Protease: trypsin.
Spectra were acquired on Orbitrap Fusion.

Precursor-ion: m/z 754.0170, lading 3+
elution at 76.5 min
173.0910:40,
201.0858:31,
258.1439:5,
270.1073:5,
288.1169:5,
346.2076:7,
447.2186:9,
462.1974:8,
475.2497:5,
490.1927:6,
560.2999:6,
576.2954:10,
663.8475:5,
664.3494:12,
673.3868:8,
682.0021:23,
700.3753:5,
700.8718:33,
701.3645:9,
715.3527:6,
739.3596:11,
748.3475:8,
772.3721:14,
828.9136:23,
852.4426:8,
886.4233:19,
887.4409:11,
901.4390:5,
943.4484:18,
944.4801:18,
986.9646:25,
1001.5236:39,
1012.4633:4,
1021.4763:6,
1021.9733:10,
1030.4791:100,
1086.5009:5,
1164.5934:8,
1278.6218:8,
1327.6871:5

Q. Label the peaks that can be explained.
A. 346.2076 (y3), 475.2497 (y4), 576.2954 (y5), 739.3596 (y6), 852.4426 (y7), 715.3527 (y11²⁺), 772.3721 (y12²⁺), 828.9136 (y13²⁺), 886.4233 (y14²⁺), 943.4484 (y15²⁺), 986.9646 (y16²⁺), 1030.4791 (y17²⁺), 201.0858 (b2), 288.1169 (b3), 258.1439 (y2-NH3), 1021.4763 (y17-H2O²⁺), 1021.9733 (y17-NH3²⁺), 270.1073 (b3-H2O), 173.0910 (a2)

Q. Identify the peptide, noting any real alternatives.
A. AESSNDLNERYELYTEAQK (99%)